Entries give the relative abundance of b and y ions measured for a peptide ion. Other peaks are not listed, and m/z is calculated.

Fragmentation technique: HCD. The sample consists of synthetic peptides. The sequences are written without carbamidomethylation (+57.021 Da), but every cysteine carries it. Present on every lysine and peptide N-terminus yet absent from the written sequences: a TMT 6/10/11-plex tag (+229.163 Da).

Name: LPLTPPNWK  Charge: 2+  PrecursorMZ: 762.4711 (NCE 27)
343.254;100 = b1
376.276;5 = y1
435.755;12 = y5(2+)
440.307;2 = b2
486.279;2 = y6(2+)
553.391;7 = b3
562.355;3 = y2
591.348;21 = y8(2+)
654.439;35 = b4
676.398;1 = y3
773.451;4 = y4
870.503;41 = y5
971.551;6 = y6
1181.688;44 = y8

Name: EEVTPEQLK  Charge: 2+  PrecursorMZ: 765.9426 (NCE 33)
359.213;25 = b1
376.276;37 = y1
422.260;1 = y5(2+)
488.255;57 = b2
489.360;17 = y2
587.324;47 = b3
617.418;22 = y3
688.371;70 = b4
746.461;5 = y4
843.514;100 = y5
914.467;16 = b6
944.561;41 = y6
1042.525;18 = b7
1043.630;18 = y7
1155.609;15 = b8
1172.672;18 = y8

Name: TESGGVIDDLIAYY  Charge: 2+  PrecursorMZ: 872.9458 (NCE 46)
182.081;6 = y1
331.218;11 = b1
345.145;5 = y2
460.260;18 = b2
547.292;12 = b3
604.314;12 = b4
661.335;95 = b5
760.404;100 = b6
873.488;9 = b7
988.515;13 = b8
1103.542;59 = b9
1216.626;3 = b10

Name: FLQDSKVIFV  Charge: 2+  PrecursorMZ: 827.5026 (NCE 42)
265.155;6 = y2
377.239;100 = b1
378.239;10 = y3
490.323;43 = b2
589.353;86 = b6(2+)
618.381;26 = b3
638.887;49 = b7(2+)
639.387;16 = y9(2+)
695.429;20 = b8(2+)
733.408;75 = b4
768.963;3 = b9(2+)
820.440;19 = b5
834.565;5 = y5
921.597;10 = y6
1036.624;4 = y7
1164.683;3 = y8
1277.767;5 = y9

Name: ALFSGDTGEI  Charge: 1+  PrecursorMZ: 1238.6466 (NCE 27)
301.207;19 = b1
414.291;38 = b2
419.214;1 = y4
561.360;49 = b3
648.392;34 = b4
678.294;4 = y7
705.413;13 = b5
820.440;100 = b6
825.362;5 = y8
921.488;31 = b7
938.447;7 = y9
978.509;16 = b8
1107.552;57 = b9

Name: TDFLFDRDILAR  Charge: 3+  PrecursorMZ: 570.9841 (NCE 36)
175.119;88 = y1
246.156;12 = y2
331.218;7 = b1
359.240;17 = y3
372.230;100 = y6(2+)
429.743;5 = y7(2+)
446.245;92 = b2
472.324;50 = y4
503.277;5 = y8(2+)
559.819;5 = y9(2+)
562.801;10 = b7(2+)
587.351;33 = y5
593.313;76 = b3
620.314;79 = b8(2+)
633.354;94 = y10(2+)
676.856;38 = b9(2+)
690.867;11 = y11(2+)
706.397;52 = b4
733.398;48 = b10(2+)
743.452;3 = y6
768.917;36 = b11(2+)
853.466;10 = b5
968.493;30 = b6
1352.705;2 = b9
1380.727;2 = y11

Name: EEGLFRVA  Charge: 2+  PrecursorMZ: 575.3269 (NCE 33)
189.123;10 = y2
345.224;3 = y3
359.213;15 = b1
481.269;100 = b6(2+)
488.255;17 = b2
492.293;3 = y4
530.803;23 = b7(2+)
545.277;8 = b3
605.377;1 = y5
658.361;35 = b4
662.398;16 = y6
791.441;10 = y7
805.429;8 = b5

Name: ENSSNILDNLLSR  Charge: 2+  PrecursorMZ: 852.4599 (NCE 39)
175.119;32 = y1
262.151;10 = y2
359.213;31 = b1
375.235;7 = y3
473.256;15 = b2
488.319;7 = y4
560.288;10 = b3
602.362;100 = y5
647.320;9 = b4
717.389;8 = y6
761.363;42 = b5
830.473;9 = y7
874.447;26 = b6
943.557;5 = y8
987.531;9 = b7
1057.600;5 = y9
1102.558;26 = b8
1144.632;6 = y10
1216.601;11 = b9
1231.664;6 = y11
1329.685;4 = b10
1345.707;9 = y12
1442.769;2 = b11
1529.801;4 = b12

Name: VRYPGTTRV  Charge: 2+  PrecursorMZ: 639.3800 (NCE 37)
274.187;4 = y2
329.239;13 = b1
375.235;9 = y3
475.264;9 = y8(2+)
485.340;26 = b2
502.790;9 = b7(2+)
580.841;100 = b8(2+)
630.357;87 = y6
648.403;9 = b3
793.420;26 = y7
1004.573;13 = b7

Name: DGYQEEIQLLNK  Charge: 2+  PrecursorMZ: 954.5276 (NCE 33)
345.197;100 = b1
376.276;18 = y1
402.219;4 = b2
490.319;22 = y2
565.282;6 = b3
603.403;15 = y3
693.341;6 = b4
716.487;11 = y4
822.383;6 = b5
844.545;10 = y5
951.426;13 = b6
957.629;7 = y6
1064.510;7 = b7
1086.672;4 = y7
1192.568;7 = b8
1215.715;2 = y8
1305.652;5 = b9
1343.773;1 = y9
1418.736;3 = b10
1532.779;1 = b11
1563.858;11 = y11